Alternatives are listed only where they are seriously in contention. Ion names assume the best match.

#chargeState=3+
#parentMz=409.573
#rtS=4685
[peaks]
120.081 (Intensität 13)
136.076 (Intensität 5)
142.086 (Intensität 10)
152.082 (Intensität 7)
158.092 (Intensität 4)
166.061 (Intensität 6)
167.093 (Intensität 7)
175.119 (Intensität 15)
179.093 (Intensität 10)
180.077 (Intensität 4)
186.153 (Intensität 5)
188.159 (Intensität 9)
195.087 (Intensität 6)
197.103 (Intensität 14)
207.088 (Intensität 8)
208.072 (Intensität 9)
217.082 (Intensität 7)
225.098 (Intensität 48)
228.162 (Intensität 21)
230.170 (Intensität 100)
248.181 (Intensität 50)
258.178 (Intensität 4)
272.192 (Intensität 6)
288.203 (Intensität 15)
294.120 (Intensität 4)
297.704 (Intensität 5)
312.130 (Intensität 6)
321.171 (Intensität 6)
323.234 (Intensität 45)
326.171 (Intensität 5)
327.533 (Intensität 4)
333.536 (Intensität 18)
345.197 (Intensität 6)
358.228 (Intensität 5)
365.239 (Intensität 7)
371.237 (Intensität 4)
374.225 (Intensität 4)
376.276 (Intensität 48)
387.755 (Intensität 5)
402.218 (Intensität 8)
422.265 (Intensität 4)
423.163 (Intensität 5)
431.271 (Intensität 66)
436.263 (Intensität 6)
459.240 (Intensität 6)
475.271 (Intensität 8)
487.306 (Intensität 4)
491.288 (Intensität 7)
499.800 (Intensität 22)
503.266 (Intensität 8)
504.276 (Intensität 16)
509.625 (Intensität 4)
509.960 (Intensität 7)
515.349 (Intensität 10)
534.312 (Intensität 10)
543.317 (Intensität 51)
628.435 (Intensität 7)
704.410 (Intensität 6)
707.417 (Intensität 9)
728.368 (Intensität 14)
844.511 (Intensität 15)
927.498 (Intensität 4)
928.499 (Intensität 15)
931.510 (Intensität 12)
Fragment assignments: {"y1+ +K(tmt)": 376.276, "y3++ +LR": 323.234, "y4++ +E": 387.755, "y5++ +S": 431.271, "y6++ +H": 499.800, "y6+++": 333.536, "y7++ +S": 543.317, "b1+ +(ac)-V": 142.086, "y2-NH3+": 515.349, "y2-NH3++": 258.178, "y3-NH3+": 628.435, "y5-NH3+": 844.511, "y5-H2O++": 422.265, "y6-NH3++": 491.288, "y7-H2O++": 534.312, "int(SHS-H2O)": 294.120, "int(SHS)": 312.130, "tag ion": 230.170}
Rank 1: (ac)-VSHSELRK(tmt)
Probability correct: 0.99
PTMs: acetylation on the N-terminus and a TMT 6/10/11-plex tag on K8
Elemental formula: C50[13C]4H92N15[15N]O16
Share of listed intensity explained: 49%
Bond coverage: 6 of 7
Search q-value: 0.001
Protein: Phosphoserine phosphatase (PSPH, P78330)
Precursor neutral mass: 1225.697 Da
Stretches of unproven order: L6-R7

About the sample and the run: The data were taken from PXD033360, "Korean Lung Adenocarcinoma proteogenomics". Sample: Homo sapiens. Sample details: material: lung tissue; clinical group: never-smoker lung adenocarcinoma without EGFR or ALK alteration; extract: tryptic peptides, high-pH reversed-phase fraction, global proteome; fraction: 2. Enzyme used for proteolysis: trypsin. Fragmentation by HCD; spectra measured on Q Exactive.